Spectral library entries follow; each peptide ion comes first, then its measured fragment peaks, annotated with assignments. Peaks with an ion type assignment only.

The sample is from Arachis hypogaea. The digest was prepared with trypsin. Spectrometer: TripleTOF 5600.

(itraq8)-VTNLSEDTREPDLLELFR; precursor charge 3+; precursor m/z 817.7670
```
158.091;17 (y(1)-NH3)
175.119;58 (y(1))
305.156;12 (y(2)-NH3)
305.209;22 (whole tag)
404.276;71 (b(1))
435.270;21 (y(3))
564.321;14 (y(4))
619.365;11 (b(3))
790.482;27 (y(6))
1002.566;35 (y(8))
1024.521;18 (y(17)^2+)
1063.560;28 (b(7))
1131.593;13 (y(9))
1388.750;100 (y(11))
1632.815;11 (y(13))
1661.801;23 (b(12))
1719.838;12 (y(14))
```
ID confidence: very strong

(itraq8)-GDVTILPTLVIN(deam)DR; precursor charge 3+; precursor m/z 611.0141
```
290.147;100 (y(2))
477.256;99 (b(2))
518.257;26 (y(4))
576.324;29 (b(3))
659.370;63 (b(4)-H2O)
677.374;44 (b(4))
772.438;35 (b(5)-H2O)
790.473;45 (b(5))
903.553;30 (b(6))
910.492;26 (y(8)-H2O)
928.506;29 (y(8))
```
ID confidence: very strong